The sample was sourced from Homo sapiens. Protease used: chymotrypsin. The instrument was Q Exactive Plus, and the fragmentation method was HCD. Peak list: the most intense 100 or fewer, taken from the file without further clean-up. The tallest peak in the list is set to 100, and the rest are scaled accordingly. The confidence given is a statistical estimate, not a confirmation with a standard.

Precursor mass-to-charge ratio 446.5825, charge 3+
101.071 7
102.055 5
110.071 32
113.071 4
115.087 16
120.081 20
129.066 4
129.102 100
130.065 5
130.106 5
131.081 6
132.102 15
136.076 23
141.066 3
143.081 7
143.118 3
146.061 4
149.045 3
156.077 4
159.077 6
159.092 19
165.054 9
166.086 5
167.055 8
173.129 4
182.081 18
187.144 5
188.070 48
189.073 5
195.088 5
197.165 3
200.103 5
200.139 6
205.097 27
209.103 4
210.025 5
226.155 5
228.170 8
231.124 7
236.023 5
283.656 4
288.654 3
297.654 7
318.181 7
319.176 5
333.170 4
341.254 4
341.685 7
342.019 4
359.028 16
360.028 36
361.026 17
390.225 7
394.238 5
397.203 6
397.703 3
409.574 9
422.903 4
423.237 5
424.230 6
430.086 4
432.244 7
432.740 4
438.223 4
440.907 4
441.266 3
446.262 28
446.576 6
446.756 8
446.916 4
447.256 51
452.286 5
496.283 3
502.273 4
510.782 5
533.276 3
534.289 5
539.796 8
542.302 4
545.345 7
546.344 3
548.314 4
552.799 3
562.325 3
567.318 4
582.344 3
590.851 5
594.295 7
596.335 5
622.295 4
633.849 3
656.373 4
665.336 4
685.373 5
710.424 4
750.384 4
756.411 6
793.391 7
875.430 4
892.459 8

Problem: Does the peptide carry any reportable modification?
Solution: Negative.

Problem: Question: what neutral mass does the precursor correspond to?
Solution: 1336.726 Da, where the mass equals 3 times (m/z − 1.00728).

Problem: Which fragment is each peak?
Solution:
205.10: y1 +W
318.18: y2 +I
545.35: y4 +VK
534.29: y9^2
633.85: y11^2 +AK
422.90: y11^3
143.08: b2 +AA
594.30: b6
297.65: b6^2
665.34: b7 +A
333.17: b7^2
793.39: b8 +Q
397.20: b8^2
892.46: b9 +V
510.78: b10^2 +K
567.32: b11^2 +I
656.37: y5-NH3
390.23: b4-H2O
875.43: b9-NH3
438.22: b9-NH3^2
502.27: b10-NH3^2
115.09: a2
440.91: precursor-NH3^3
341.25: internal-VKI
101.07: imm Q
102.06: imm E
110.07: imm H
159.09: imm W
397.70: b8^2 M+1
423.24: y11^3 M+1
546.34: y4 M+1

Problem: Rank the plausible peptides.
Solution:
1. AAKHGEAQVKIW	near certain